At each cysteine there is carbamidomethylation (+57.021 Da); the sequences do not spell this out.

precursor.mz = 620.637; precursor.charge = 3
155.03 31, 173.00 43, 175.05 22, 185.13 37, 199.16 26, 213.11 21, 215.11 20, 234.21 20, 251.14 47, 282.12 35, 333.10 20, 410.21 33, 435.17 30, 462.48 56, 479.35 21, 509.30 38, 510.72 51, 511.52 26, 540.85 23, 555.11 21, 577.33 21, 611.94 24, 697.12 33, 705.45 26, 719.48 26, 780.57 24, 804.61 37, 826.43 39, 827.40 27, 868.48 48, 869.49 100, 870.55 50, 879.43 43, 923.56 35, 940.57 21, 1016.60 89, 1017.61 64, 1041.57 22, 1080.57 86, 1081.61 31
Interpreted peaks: -
Best match: no confident match
Observed mass: 1858.889 Da

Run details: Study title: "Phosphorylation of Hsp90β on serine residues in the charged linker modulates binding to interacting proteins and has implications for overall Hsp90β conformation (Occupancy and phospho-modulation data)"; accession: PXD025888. Organism: Homo sapiens. Instrument of acquisition: Orbitrap Fusion. Fragment m/z values are accurate only to about 0.5.